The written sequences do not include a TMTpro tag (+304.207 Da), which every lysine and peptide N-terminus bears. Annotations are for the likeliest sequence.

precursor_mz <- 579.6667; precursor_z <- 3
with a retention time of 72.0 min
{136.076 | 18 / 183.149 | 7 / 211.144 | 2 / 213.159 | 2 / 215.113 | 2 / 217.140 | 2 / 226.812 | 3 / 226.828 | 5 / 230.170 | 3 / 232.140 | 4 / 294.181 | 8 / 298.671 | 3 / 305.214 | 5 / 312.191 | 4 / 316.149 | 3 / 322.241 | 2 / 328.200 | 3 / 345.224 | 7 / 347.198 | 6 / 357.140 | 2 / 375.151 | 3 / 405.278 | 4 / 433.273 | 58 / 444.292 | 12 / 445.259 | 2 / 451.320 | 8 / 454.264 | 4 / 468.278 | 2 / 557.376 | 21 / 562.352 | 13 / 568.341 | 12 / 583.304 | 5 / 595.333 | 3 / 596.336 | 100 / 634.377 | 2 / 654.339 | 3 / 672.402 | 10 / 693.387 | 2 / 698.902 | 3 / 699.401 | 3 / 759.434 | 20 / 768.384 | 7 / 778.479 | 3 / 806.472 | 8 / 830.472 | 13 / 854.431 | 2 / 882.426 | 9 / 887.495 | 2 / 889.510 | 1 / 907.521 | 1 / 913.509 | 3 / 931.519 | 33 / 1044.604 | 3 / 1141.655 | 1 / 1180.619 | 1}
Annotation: 232.140 -> y2 +GR; 345.224 -> y3 +I; 444.292 -> y4 +V; 557.376 -> y5 +I; 672.402 -> y6 +D; 759.434 -> y7 +S; 830.472 -> y8 +A; 931.519 -> y9 +T; 1044.604 -> y10 +I; 1141.655 -> y11 +P; 433.273 -> b1 +Q; 596.336 -> b2 +Y; 693.387 -> b3 +P; 806.472 -> b4 +I; 907.521 -> b5 +T; 1180.619 -> b8 +ASD; 215.113 -> y2-NH3; 328.200 -> y3-NH3; 913.509 -> y9-H2O; 889.510 -> b5-H2O; 405.278 -> a1; 568.341 -> a2; 778.479 -> a4; 183.149 -> int(PI-CO); 211.144 -> int(PI); 213.159 -> int(IV); 294.181 -> int(PIT-H2O); 312.191 -> int(PIT); 316.149 -> int(SDI); 375.151 -> int(TASD); 136.076 -> immonium Y; 305.214 -> cleaved tag
Candidate sequences:
#1 QYPITASDIVIGR - secure
Backbone bonds with an ion: 11 of 12
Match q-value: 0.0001
Protein match: diguanylate cyclase (Bd0742, Q6MPU8)
Position in protein: 59-71
Protein's organism: Bdellovibrio bacteriovorus
Residues whose order the peaks leave open: G12-R13

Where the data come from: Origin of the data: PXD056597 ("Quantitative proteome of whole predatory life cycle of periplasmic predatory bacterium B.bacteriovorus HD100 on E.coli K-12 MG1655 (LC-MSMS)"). The origin of the sample is Bdellovibrio bacteriovorus HD100. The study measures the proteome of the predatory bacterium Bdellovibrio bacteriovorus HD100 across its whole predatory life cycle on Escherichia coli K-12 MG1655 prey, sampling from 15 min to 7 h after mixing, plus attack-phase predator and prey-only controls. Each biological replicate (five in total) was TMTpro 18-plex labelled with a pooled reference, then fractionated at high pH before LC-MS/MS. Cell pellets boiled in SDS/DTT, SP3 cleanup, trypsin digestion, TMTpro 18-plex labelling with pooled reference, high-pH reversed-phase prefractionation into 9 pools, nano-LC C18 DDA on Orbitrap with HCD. Sample conditions: strain: HD100 and K-12 MG1655; material: cell pellet; genotype: wild type; medium: Ca/HEPES buffer. Digestion: trypsin. Data acquired on Orbitrap Fusion Lumos.